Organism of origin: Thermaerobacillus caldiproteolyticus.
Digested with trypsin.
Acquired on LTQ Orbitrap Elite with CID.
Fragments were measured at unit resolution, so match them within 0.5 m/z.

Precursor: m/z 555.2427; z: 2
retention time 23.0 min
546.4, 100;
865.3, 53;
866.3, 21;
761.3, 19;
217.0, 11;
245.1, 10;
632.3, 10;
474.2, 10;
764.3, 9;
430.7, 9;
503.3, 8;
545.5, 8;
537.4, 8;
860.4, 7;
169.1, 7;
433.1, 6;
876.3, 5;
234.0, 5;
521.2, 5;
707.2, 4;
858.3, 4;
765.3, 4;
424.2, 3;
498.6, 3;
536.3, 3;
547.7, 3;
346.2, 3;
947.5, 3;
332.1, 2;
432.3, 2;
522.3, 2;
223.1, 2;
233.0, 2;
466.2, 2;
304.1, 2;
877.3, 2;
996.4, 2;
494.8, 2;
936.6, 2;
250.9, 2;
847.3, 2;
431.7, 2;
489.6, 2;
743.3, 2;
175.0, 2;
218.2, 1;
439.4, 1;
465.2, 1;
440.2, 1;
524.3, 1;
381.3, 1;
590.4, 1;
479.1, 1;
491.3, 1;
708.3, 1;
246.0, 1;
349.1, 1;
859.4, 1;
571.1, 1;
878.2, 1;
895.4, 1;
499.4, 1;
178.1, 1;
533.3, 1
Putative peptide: LMTGGEGDDSK - 0.99
Modified residues: none
Precursor mass error: +0.2 ppm
Bonds covered: 7 of 10
Protein: 1-pyrroline-5-carboxylate dehydrogenase (rocA, A0A7V9ZA40)
Taxon: Thermaerobacillus caldiproteolyticus
Observed mass: 1108.471 Da
Residues the ladder does not order: G5-E6, G7-D8, S10-K11
Fragment assignments: 217.0 is a2 or y2-NH3; 234.0 is y2; 245.1 is b2; 332.1 is y3-NH3; 346.2 is b3; 432.3 is a5; 433.1 is y9²⁺; 498.6 is y10²⁺; 521.2 is y5; 546.4 is precursor-H2O²⁺; 632.3 is y6-H2O; 707.2 is y7; 708.3 is y7 isotope; 761.3 is b8; 764.3 is y8; 765.3 is y8 isotope; 858.3 is b9-H2O; 859.4 is b9-H2O isotope; 865.3 is y9; 866.3 is y9 isotope; 876.3 is b9; 877.3 is b9 isotope; 996.4 is y10